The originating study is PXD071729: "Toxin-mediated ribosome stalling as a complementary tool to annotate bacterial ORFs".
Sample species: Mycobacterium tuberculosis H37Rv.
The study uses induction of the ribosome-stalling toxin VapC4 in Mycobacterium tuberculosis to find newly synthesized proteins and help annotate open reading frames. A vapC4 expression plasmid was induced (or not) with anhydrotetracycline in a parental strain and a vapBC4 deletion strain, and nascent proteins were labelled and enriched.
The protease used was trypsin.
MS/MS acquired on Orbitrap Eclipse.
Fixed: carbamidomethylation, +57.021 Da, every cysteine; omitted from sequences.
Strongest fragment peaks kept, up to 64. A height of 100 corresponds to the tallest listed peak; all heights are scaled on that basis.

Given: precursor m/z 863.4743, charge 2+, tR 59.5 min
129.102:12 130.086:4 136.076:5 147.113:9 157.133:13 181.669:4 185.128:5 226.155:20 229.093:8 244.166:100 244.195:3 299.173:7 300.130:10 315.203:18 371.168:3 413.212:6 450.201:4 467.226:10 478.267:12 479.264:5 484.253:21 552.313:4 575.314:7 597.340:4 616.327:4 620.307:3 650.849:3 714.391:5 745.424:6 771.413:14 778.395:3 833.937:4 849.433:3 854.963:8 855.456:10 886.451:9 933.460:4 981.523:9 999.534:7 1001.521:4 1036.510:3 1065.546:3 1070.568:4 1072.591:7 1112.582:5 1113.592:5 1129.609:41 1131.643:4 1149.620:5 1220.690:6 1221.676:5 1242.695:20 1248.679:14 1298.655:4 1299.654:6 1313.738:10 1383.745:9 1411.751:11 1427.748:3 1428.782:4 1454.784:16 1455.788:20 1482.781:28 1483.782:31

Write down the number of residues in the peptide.
Its length is 17 residues.

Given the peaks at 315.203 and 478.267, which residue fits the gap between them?
The spacing of 163.064 matches tyrosine (Y), whose residue mass is 163.063.

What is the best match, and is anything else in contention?
#1 AINNALGGNRPAVYAPK: 99%

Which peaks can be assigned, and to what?
ion	m/z
y1+	147.113
y2+	244.166
y3+	315.203
y4+	478.267
y7+	745.424
y10+	1072.591
y11+	1129.609
y12+	1242.695
y13+	1313.738
y14++	714.391
y15++	771.413
b2+	185.128
b3+	299.173
b4+	413.212
b5+	484.253
b6+	597.340
b10+	981.523
b12+	1149.620
b12++	575.314
b13+	1248.679
b14+	1411.751
b15+	1482.781
y1-H2O+	129.102
y1-NH3+	130.086
y2-H2O+	226.155
y11-NH3+	1112.582
b5-NH3+	467.226
b13-NH3++	616.327
a2+	157.133
a13+	1220.690
a14+	1383.745
a15+	1454.784
prec-NH3++	854.963
int. NN	229.093
int. NNA	300.130
imm. Y	136.076
y11-NH3+ isotope	1113.592
a15+ isotope	1455.788
b15+ isotope	1483.782